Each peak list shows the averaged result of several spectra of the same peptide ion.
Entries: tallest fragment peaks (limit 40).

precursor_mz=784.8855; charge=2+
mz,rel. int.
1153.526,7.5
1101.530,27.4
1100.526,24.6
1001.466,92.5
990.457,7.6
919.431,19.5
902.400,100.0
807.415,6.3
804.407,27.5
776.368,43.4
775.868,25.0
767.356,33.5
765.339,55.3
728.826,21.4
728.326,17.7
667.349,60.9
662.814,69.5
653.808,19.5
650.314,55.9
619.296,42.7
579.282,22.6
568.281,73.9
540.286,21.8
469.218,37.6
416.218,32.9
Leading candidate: LMSHVVHDAYGPSR
How sure: confident, 99%
Alternative assignments: nothing close
PTMs: none | Molecular formula: C68H105N21O20S | Theoretical neutral mass: 1567.7565 Da
Fragment matches: y4 416.218 | y5 579.282 | y6 650.314 | y7 765.339 | y8 902.400 | y9 1001.466 | y10 1100.526 | y11²⁺ 619.296 | y12²⁺ 662.814 | y13²⁺ 728.326 | b4 469.218 | b5 568.281 | b6 667.349 | b7 804.407 | b8 919.431 | b9 990.457 | b10 1153.526 | y12-H2O²⁺ 653.808 | a5 540.286 | p-H2O²⁺ 775.868 | p-NH3²⁺ 776.368 | y13²⁺ 13C 728.826 | y10 13C 1101.530

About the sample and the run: Origin (species): Zea mays. Tandem mass spectra were obtained by CID.